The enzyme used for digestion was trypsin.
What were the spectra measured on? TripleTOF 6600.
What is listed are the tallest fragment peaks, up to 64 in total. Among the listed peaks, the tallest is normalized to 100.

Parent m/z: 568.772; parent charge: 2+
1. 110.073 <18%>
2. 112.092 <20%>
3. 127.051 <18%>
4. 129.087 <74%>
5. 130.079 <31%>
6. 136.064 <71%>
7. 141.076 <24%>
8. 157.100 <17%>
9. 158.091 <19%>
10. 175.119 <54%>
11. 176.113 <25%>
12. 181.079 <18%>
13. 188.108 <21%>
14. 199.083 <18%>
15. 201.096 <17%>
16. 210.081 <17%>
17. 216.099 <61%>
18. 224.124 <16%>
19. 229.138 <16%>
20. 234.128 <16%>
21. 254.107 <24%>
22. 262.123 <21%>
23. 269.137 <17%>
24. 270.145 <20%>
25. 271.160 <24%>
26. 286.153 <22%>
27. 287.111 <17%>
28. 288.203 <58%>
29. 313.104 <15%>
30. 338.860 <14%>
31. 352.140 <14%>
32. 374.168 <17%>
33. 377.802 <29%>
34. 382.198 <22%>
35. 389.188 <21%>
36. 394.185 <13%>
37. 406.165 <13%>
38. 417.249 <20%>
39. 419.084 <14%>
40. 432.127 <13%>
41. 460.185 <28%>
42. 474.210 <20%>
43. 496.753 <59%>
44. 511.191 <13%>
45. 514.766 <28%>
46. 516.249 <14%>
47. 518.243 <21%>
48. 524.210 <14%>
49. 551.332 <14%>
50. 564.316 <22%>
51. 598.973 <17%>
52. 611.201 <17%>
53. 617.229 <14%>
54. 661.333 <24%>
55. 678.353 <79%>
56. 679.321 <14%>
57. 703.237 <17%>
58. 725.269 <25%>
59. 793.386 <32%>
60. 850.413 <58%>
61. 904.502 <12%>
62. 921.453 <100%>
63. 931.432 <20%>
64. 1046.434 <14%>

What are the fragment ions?
  158.091 y1-17
  175.119 y1
  216.099 b2
  288.203 y2
  417.249 y3
  518.243 y9^2
  564.316 y4
  661.333 y5-17
  678.353 y5
  793.386 y6
  850.413 y7
  921.453 y8

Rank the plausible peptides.
TNAGDNFEIR
Estimated confidence: 0.99